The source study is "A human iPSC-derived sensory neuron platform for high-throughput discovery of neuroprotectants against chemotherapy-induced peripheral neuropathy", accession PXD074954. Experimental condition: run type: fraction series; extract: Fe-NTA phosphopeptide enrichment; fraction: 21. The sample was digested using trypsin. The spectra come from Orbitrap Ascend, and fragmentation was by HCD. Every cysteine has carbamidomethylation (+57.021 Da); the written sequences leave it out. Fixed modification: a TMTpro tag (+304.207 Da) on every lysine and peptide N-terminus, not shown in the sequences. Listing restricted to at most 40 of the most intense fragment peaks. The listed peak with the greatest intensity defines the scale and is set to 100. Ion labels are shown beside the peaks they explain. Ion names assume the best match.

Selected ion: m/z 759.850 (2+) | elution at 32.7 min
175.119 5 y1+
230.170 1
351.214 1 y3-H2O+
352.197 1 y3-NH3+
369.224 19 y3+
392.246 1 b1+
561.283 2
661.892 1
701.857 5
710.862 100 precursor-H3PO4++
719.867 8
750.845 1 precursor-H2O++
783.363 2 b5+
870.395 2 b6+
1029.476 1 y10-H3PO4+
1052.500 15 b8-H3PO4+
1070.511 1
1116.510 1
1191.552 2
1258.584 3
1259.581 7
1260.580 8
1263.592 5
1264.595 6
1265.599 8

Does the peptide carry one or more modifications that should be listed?
Yes, record phosphorylation on S8.

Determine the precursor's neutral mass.
Taking the proton mass 1.00728 off the m/z and then multiplying by 2 gives 1517.685 Da.

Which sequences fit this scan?
SGSCSSLS(ph)PPR
Estimated probability: 99%
Other contenders: n/a

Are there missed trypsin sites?
It has none.

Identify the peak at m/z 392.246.
At m/z 392.246: b1+, corresponding to the first residue (S), charge 1+.